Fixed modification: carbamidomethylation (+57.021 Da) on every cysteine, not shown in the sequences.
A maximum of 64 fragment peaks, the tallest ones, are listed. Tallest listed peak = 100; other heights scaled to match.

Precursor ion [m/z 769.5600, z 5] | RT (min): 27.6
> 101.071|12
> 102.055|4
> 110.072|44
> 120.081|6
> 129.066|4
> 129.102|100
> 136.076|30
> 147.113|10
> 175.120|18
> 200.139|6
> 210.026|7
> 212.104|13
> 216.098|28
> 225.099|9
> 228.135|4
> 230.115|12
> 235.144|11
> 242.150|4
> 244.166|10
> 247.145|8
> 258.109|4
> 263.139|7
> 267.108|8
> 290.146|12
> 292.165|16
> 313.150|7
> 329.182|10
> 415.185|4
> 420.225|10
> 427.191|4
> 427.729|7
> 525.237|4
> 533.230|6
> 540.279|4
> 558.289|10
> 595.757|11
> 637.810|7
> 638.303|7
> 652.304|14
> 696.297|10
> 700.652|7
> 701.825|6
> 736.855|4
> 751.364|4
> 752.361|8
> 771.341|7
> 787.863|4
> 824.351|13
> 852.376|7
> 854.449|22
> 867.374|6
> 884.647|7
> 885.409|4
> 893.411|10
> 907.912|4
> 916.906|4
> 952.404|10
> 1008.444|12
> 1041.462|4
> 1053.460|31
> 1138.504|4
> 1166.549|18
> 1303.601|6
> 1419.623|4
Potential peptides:
1) YKQESSESHNIVITEHEVAQDDHLTQQYNEDR isolated at M+1 (confidence 55%)
2) YKQESSESHNIVITEHEVAQ[+0.9840]DDHLTQQYNEDR (confidence 35%)
Neutral mass: 3842.764 Da (M+1 peak)
Fragment assignments (first sequence):
> 101.071|12 "immonium Q"
> 102.055|4 "immonium E"
> 110.072|44 "immonium H"
> 120.081|6 "?"
> 129.066|4 "?"
> 129.102|100 "?"
> 136.076|30 "immonium Y"
> 147.113|10 "?"
> 175.120|18 "y1+"
> 200.139|6 "?"
> 210.026|7 "?"
> 212.104|13 "?"
> 216.098|28 "?"
> 225.099|9 "?"
> 228.135|4 "?"
> 230.115|12 "?"
> 235.144|11 "?"
> 242.150|4 "?"
> 244.166|10 "?"
> 247.145|8 "?"
> 258.109|4 "y4-H2O++"
> 263.139|7 "?"
> 267.108|8 "?"
> 290.146|12 "y2+"
> 292.165|16 "b2+"
> 313.150|7 "?"
> 329.182|10 "?"
> 415.185|4 "?"
> 420.225|10 "b3+"
> 427.191|4 "?"
> 427.729|7 "?"
> 525.237|4 "?"
> 533.230|6 "y4+"
> 540.279|4 "?"
> 558.289|10 "?"
> 595.757|11 "b10++"
> 637.810|7 "?"
> 638.303|7 "?"
> 652.304|14 "b11++"
> 696.297|10 "y5+"
> 700.652|7 "?"
> 701.825|6 "b12++"
> 736.855|4 "?"
> 751.364|4 "?"
> 752.361|8 "?"
> 771.341|7 "?"
> 787.863|4 "?"
> 824.351|13 "y6+"
> 852.376|7 "b7+"
> 854.449|22 "?"
> 867.374|6 "?"
> 884.647|7 "?"
> 885.409|4 "?"
> 893.411|10 "?"
> 907.912|4 "y15-NH3++"
> 916.906|4 "?"
> 952.404|10 "y7+"
> 1008.444|12 "?"
> 1041.462|4 "?"
> 1053.460|31 "y8+"
> 1138.504|4 "?"
> 1166.549|18 "y9+"
> 1303.601|6 "b11+"
> 1419.623|4 "?"

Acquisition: Species sampled: Homo sapiens. Sample details: material: ejaculated spermatozoa. Protein digestion was performed with trypsin. Note that fragmentation was by HCD.